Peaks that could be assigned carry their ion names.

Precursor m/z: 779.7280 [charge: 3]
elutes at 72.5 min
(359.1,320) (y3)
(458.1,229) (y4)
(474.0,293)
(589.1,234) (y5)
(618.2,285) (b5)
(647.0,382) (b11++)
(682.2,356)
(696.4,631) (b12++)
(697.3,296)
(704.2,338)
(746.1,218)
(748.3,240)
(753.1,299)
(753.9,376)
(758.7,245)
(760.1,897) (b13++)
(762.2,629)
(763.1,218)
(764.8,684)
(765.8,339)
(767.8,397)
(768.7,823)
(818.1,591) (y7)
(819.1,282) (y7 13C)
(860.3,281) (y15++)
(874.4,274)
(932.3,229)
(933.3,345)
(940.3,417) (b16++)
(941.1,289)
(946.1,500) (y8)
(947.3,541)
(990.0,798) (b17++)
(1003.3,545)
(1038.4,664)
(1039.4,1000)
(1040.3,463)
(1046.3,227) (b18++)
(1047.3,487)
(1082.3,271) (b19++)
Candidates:
1. GYFIHPTIFTDVQDNMVIAR: 90%
Formula: C107H161N27O30S
Calculated mass: 2336.1623 Da
Mass error: -0.1 ppm
Explained intensity: 37%
Measured neutral mass: 2336.162 Da
Residues the ladder does not order: G1-H5, P6-D11, D14-N15

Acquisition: The protease used was trypsin. Method used for fragmentation: CID. Fragments were measured at unit resolution, so match them within 0.5 m/z.